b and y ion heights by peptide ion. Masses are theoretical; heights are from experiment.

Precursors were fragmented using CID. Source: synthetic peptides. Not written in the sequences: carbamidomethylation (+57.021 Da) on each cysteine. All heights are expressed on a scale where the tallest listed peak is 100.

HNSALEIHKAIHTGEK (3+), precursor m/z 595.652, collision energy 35
(824.444, 100) <y15^2>
(567.325, 80) <y10^2>
(767.423, 70) <y14^2>
(755.405, 51) <y7>
(515.775, 45) <b9^2>
(883.500, 28) <y8>
(652.305, 27) <b6>
(510.783, 26) <y9^2>
(765.389, 22) <b7>
(551.294, 21) <b10^2>
(571.283, 20) <y5>
(819.921, 19) <b15^2>
(676.365, 17) <b12^2>
(252.109, 15) <b2>
(434.225, 13) <y4>
(684.367, 13) <y6>
(451.728, 12) <b8^2>
(523.262, 11) <b5>
(442.253, 10) <y8^2>
(723.907, 9) <y13^2>
(902.448, 8) <b8>
(333.177, 6) <y3>
(607.836, 5) <b11^2>
(631.846, 5) <y11^2>
(688.388, 5) <y12^2>
(1020.559, 5) <y9>
(276.155, 4) <y2>
(410.178, 4) <b4>
(726.889, 4) <b13^2>
(339.141, 3) <b3>
(286.145, 2) <y5^2>
(326.656, 2) <b6^2>
(383.198, 2) <b7^2>
(378.206, 1) <y7^2>
(1214.664, 1) <b11>

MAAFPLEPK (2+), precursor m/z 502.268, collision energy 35
(801.451, 100) <y7>
(583.345, 99) <y5>
(730.413, 45) <y6>
(274.122, 33) <b3>
(421.190, 30) <b4>
(203.085, 27) <b2>
(872.488, 25) <y8>
(760.370, 17) <b7>
(244.166, 12) <y2>
(292.176, 3) <y5^2>
(631.327, 3) <b6>
(373.208, 2) <y3>
(401.229, 2) <y7^2>
(436.747, 2) <y8^2>
(486.292, 2) <y4>

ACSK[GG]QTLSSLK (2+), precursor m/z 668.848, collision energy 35
(553.314, 100) <y9^2>
(1105.621, 81) <y9>
(776.451, 76) <y7>
(434.261, 66) <y4>
(648.393, 54) <y6>
(633.330, 40) <y10^2>
(903.435, 37) <b7>
(547.345, 31) <y5>
(347.229, 30) <y3>
(1018.589, 27) <y8>
(1190.583, 25) <b10>
(990.467, 19) <b8>
(561.245, 18) <b4>
(689.304, 16) <b5>
(232.075, 15) <b2>
(790.351, 13) <b6>
(260.197, 8) <y2>
(509.798, 8) <y8^2>
(1077.499, 7) <b9>
(319.107, 6) <b3>
(595.795, 6) <b10^2>
(388.729, 3) <y7^2>
(452.221, 3) <b7^2>
(324.700, 2) <y6^2>
(539.253, 2) <b9^2>
(395.679, 1) <b6^2>

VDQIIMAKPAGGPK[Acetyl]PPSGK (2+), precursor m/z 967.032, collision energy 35
(1034.563, 100) <y11>
(485.272, 30) <y5>
(1364.735, 24) <y14>
(1162.658, 22) <y12>
(1448.793, 21) <b14>
(1233.695, 20) <y13>
(859.985, 16) <y17^2>
(771.407, 13) <b7>
(700.370, 10) <b6>
(1477.820, 9) <y15>
(866.473, 7) <y9>
(456.245, 6) <b4>
(682.871, 6) <y14^2>
(343.161, 5) <b3>
(469.259, 4) <y10^2>
(569.329, 4) <b5>
(795.955, 4) <y16^2>
(899.502, 4) <b8>
(655.377, 3) <y6>
(739.413, 3) <y15^2>
(752.430, 3) <y7>
(1181.635, 3) <b12>
(388.219, 2) <y4>
(639.847, 2) <b13^2>
(724.900, 2) <b14^2>
(809.452, 2) <y8>
(937.510, 2) <y10>
(1067.592, 2) <b10>
(1124.613, 2) <b11>
(498.781, 1) <b9^2>
(617.351, 1) <y13^2>
(917.498, 1) <y18^2>
(1545.846, 1) <b15>
(1729.931, 1) <b17>
(1786.952, 1) <b18>